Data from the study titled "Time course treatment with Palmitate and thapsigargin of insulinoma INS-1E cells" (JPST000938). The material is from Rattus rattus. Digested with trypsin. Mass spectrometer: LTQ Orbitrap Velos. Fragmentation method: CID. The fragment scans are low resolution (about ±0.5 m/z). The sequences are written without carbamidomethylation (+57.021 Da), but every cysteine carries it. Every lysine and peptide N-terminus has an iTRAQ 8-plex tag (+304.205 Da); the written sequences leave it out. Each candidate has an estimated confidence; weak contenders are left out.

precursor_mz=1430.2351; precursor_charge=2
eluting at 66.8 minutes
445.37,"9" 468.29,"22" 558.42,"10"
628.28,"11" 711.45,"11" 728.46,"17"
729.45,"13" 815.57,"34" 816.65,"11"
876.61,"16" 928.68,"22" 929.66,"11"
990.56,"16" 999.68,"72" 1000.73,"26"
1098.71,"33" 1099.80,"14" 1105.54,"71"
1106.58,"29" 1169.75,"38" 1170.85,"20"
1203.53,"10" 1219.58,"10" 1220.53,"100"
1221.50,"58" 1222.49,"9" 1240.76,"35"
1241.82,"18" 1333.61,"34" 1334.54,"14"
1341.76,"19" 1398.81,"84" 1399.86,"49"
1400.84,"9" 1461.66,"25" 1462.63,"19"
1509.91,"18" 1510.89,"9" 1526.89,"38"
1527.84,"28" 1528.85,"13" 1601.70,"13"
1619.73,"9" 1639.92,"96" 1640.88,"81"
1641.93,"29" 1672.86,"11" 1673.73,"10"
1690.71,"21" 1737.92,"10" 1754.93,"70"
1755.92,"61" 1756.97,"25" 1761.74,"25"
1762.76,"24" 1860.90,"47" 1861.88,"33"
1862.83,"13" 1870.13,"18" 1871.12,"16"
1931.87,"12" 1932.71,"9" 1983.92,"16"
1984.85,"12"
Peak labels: y4 = 445.37; y5 +L = 558.42; y7 +GL = 728.46; y8 +S = 815.57; y9 +L = 928.68; y10 +A = 999.68; y11 +V = 1098.71; y12 +A = 1169.75; y13 +A = 1240.76; y14 +T = 1341.76; y15 +G = 1398.81; y16 +Q = 1526.89; y17 +I = 1639.92; y18 +D = 1754.93; y19 +D = 1870.13; y20 +N = 1983.92; b1 +Y = 468.29; b2 +C = 628.28; b4 +TF = 876.61; b5 +N = 990.56; b6 +D = 1105.54; b7 +D = 1220.53; b8 +I = 1333.61; b9 +Q = 1461.66; b11 +GT = 1619.73; b12 +A = 1690.71; b13 +A = 1761.74; b14 +V = 1860.90; b15 +A = 1931.87; y16-NH3 = 1509.91; y18-NH3 = 1737.92; b7-NH3 = 1203.53; b11-H2O = 1601.70; b12-H2O = 1672.86; y7-NH3 or b3-H2O = 711.45; y8 13C = 816.65; y9 13C = 929.66; y10 13C = 1000.73; y11 13C = 1099.80; b6 13C = 1106.58; y12 13C = 1170.85; b7 13C = 1221.50; y13 13C = 1241.82; b8 13C = 1334.54; y15 13C = 1399.86; b9 13C = 1462.63; y16-NH3 13C = 1510.89; y16 13C = 1527.84; y17 13C = 1640.88; y18 13C = 1755.92; b13 13C = 1762.76; b14 13C = 1861.88; y19 13C = 1871.12; b15 13C = 1932.71; y20 13C = 1984.85
ID: YCTFNDDIQGTAAVALSGLLAAQR (99%)
Calculated mass: 2858.4539 Da
Precursor neutral mass: 2858.456 Da